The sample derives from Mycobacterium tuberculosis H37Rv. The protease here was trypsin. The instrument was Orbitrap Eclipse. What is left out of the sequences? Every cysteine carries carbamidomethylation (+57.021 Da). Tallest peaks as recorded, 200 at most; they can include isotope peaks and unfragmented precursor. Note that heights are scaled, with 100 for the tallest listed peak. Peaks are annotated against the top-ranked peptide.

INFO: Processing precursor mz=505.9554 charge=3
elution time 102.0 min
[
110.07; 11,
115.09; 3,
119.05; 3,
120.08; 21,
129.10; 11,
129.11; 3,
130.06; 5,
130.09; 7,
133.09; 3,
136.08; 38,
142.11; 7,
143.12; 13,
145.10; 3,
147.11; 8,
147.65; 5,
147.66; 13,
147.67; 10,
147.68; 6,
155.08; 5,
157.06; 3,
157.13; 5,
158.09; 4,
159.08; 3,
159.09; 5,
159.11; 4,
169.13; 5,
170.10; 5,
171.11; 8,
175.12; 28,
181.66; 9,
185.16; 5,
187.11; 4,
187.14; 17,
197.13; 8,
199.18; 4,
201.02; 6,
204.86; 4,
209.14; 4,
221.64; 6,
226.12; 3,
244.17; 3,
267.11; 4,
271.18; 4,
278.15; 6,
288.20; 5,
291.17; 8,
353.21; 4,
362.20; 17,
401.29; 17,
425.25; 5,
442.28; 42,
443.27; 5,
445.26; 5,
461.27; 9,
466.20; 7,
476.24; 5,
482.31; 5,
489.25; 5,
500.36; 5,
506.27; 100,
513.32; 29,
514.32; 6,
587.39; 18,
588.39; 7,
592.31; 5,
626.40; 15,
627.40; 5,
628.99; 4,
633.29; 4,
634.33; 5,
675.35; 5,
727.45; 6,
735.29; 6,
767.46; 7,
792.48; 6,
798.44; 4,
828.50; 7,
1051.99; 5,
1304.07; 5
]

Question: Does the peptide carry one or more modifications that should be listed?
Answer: Nope.

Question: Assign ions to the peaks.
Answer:
m/z 442.28: y4
m/z 513.32: y5
m/z 175.12: y1
m/z 120.08: F immonium
m/z 626.40: y6
m/z 143.12: a2
m/z 171.11: b2
m/z 828.50: y8
m/z 727.45: y7
m/z 221.64: y4(2+)
m/z 514.32: y5 M+1
m/z 425.25: y4-NH3
m/z 288.20: y2
m/z 627.40: y6 M+1
m/z 271.18: y2-NH3
m/z 158.09: y1-NH3
m/z 226.12: internal-APG

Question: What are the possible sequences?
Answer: IGAVEFATTIAPGLR (99%)

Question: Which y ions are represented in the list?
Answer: y1, y2, y4, y5, y6, y7 and y8.

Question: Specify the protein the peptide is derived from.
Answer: ATPase BagA (bagA, P9WKX5), residues 119 to 133.

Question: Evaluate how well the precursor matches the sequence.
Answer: Calculated m/z 505.9558 implies an error of -0.9 ppm.